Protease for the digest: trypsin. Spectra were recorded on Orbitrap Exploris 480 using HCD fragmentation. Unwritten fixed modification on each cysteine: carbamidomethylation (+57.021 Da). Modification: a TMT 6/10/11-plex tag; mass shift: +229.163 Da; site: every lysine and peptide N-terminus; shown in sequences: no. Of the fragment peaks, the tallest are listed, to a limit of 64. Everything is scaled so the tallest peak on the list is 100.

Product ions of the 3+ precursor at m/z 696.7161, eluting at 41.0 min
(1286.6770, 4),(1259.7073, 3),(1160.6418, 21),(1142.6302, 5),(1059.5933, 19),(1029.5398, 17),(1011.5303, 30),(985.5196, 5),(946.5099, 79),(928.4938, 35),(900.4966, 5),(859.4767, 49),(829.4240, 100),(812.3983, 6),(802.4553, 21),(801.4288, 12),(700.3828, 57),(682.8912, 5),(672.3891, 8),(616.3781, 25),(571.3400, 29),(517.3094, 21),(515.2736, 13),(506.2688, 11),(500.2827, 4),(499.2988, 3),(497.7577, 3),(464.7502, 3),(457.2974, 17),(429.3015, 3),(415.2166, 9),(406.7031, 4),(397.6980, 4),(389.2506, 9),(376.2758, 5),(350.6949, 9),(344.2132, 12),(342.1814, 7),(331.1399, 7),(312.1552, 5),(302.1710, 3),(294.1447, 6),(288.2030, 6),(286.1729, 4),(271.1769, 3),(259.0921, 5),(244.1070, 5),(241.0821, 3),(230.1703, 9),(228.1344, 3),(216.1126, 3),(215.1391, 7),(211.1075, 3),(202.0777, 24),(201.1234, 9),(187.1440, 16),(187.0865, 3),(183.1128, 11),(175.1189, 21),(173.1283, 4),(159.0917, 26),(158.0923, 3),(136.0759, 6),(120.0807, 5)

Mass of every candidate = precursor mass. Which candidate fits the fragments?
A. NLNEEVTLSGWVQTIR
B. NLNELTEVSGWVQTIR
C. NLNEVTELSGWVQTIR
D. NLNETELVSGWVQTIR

Select A (NLNEEVTLSGWVQTIR). Matched b and y fragment ions: 20 for A, 14 for B, 17 for C and 15 for D.

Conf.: 0.99
Peak assignments:
* 829.4240 = b(5)
* 946.5099 = y(8)
* 700.3828 = b(4)
* 859.4767 = y(7)
* 928.4938 = b(6)
* 1011.5303 = b(7)-H2O
* 571.3400 = b(3)
* 159.0917 = imm(W)
* 616.3781 = y(5)
* 1160.6418 = y(10)
* 517.3094 = y(4)
* 175.1189 = y(1)
* 802.4553 = y(6)
* 1059.5933 = y(9)
* 457.2974 = b(2)
* 1029.5398 = b(7)
* 187.1440 = int TL-CO
* 344.2132 = b(1)
* 801.4288 = a(5)
* 183.1128 = int VT-H2O
* 201.1234 = int VT
* 389.2506 = y(3)
* 230.1703 = intact tag
* 672.3891 = a(4)
* 331.1399 = int SGW
* 215.1391 = int TL
* 812.3983 = b(5)-NH3
* 288.2030 = y(2)
* 244.1070 = int GW
* 900.4966 = a(6)
* 1142.6302 = b(8)
* 259.0921 = int EE
* 173.1283 = int VT-CO
* 500.2827 = y(4)-NH3
* 1286.6770 = b(10)
* 302.1710 = int TLS
* 228.1344 = int LN
* 429.3015 = a(2)
* 241.0821 = int EE-H2O
* 158.0923 = y(1)-NH3
* 1259.7073 = y(11)
* 499.2988 = y(4)-H2O
* 464.7502 = y(8)-H2O^2
* 216.1126 = int GW-CO
* 271.1769 = y(2)-NH3